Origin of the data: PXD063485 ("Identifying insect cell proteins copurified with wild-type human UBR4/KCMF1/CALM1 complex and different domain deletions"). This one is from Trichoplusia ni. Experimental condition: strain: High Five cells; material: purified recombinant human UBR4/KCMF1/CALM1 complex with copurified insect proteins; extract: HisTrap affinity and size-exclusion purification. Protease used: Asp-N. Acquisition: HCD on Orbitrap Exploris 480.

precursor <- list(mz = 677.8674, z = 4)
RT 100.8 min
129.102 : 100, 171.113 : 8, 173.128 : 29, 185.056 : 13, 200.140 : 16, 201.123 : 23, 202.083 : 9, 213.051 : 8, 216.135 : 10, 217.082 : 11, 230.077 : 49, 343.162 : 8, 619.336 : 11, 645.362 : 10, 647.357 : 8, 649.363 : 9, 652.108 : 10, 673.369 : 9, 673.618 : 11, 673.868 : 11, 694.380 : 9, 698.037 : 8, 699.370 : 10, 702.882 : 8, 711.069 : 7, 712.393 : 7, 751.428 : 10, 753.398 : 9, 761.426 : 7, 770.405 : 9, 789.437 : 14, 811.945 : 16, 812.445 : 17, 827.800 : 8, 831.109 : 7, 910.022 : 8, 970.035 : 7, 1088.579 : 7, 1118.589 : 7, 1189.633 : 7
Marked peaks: 761.43 = y14 2+, 811.95 = y15 2+ +T, 970.04 = y18 2+ +TSK, 789.44 = y22 3+, 230.08 = b2 +DN, 343.16 = b3 +I, 699.37 = b6 +DKL, 770.41 = b7 +A, 201.12 = y2-H2O, 702.88 = y13-H2O 2+, 213.05 = b2-NH3, 202.08 = a2, 673.37 = precursor-H2O 4+, 673.62 = precursor-NH3 4+, 673.87 = precursor-NH3 4+ iso1, 812.45 = y15 2+ iso1
Potential peptides:
#1 DNIDKLATSKTVMERLSTSIAKSLS (prob. 0.90)
Modified residues: none
Mass error: -0.8 ppm
Share of listed intensity explained: 40%
Cleavages seen: 6 of 24
Species: Trichoplusia ni